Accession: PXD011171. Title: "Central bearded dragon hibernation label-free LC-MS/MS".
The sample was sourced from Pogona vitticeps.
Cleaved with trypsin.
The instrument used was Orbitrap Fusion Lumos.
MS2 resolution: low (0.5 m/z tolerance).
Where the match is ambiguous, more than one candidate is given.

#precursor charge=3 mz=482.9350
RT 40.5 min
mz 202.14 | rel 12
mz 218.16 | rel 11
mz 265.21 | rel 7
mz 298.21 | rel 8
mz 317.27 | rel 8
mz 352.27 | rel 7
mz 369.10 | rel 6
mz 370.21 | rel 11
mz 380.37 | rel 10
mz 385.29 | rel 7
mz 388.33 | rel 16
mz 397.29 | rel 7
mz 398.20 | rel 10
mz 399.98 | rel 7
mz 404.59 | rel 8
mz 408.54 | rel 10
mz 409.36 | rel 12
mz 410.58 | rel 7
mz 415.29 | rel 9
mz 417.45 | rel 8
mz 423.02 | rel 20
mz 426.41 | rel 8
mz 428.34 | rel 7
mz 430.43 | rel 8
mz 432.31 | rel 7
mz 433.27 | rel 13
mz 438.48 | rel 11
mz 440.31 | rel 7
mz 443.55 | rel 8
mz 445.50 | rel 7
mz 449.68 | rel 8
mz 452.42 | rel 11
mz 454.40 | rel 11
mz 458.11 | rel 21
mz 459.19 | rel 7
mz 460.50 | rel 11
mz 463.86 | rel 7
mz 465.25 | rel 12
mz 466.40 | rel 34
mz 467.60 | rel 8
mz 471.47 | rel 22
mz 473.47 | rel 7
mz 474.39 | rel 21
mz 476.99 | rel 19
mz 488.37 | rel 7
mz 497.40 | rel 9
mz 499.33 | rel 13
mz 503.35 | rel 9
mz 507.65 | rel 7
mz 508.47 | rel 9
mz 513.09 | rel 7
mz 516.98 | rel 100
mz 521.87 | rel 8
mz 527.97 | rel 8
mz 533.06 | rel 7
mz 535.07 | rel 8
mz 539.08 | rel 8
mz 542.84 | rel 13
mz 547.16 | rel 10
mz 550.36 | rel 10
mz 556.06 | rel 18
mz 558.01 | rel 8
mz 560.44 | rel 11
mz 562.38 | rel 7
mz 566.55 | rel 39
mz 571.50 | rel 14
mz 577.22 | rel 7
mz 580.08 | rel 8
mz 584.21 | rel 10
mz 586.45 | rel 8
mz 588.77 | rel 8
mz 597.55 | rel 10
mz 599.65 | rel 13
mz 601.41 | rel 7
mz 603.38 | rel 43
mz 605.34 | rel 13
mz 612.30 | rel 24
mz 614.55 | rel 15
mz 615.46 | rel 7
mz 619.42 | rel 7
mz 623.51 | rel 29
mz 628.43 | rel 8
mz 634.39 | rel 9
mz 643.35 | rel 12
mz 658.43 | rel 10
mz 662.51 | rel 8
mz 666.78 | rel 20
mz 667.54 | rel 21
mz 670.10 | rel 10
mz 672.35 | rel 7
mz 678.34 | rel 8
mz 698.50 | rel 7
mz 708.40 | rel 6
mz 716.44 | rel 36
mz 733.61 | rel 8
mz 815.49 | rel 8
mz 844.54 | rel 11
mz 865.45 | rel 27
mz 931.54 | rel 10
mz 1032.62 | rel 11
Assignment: GGSNVTSKLSQAVAK
Confidence: firm
Other contenders: none
Chemical formula: C60H107N19O22; Explained intensity: 34%; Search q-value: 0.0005; Precursor neutral mass: 1445.783 Da; Order taken from the database: G1-S3, T6-K8, S10-Q11, A14-K15
What each peak is: {"202.14": "b3", "218.16": "y2", "298.21": "b4-H2O", "317.27": "y3", "388.33": "y4", "397.29": "b5-H2O", "398.20": "b5-NH3", "415.29": "b5", "423.02": "y8^2 or b9^2", "466.40": "y9^2 or b10^2", "499.33": "y5-NH3 or b6-NH3", "516.98": "y10^2", "566.55": "y11^2", "603.38": "y6", "623.51": "y12^2", "716.44": "y7", "844.54": "y8 or b9", "931.54": "b10 or y9", "1032.62": "y10"}